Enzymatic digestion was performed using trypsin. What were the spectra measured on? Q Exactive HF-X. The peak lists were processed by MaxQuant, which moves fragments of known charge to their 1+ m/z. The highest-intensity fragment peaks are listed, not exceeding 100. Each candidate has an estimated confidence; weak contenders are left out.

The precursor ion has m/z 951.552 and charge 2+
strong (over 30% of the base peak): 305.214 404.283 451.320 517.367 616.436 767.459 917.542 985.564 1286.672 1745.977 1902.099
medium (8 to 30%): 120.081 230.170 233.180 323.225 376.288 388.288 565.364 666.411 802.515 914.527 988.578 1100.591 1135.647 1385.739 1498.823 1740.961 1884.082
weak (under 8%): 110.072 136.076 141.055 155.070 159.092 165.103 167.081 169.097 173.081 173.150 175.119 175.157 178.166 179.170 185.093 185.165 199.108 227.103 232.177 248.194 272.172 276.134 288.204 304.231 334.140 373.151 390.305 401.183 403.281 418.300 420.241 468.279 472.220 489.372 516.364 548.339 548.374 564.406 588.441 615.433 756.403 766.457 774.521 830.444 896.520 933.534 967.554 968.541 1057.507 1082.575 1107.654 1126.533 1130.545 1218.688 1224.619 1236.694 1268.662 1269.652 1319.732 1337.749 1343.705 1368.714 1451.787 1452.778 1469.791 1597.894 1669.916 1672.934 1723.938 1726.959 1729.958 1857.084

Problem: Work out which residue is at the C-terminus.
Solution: Residue: lysine (K).

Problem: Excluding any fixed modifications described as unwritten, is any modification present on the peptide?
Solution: Yes. Present: a TMTpro tag on the N-terminus and a TMTpro tag on K11.

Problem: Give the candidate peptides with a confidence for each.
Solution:
#1 [+304.2071]-VIVWDAFTTNK[+304.2071]	0.99

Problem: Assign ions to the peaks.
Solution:
  451.320 y1
  565.364 y2
  666.411 y3
  767.459 y4
  914.527 y5
  985.564 y6
  1100.591 y7
  1286.672 y8
  1385.739 y9
  1498.823 y10
  404.283 b1
  517.367 b2
  616.436 b3
  802.515 b4
  917.542 b5
  988.578 b6
  1135.647 b7
  1236.694 b8
  1337.749 b9
  1451.787 b10
  548.339 y2-NH3
  896.520 y5-H2O
  967.554 y6-H2O
  968.541 y6-NH3
  1082.575 y7-H2O
  1268.662 y8-H2O
  1269.652 y8-NH3
  1368.714 y9-NH3
  1218.688 b8-H2O
  1319.732 b9-H2O
  376.288 a1
  489.372 a2
  588.441 a3
  774.521 a4
  1107.654 a7
  1902.099 p
  334.140 int(DAF)
  373.151 int(WDA)
  401.183 int(VWD)
  472.220 int(VWDA)
  120.081 imm(F)
  159.092 imm(W)
  305.214 cleaved tag
  1452.778 b10 13C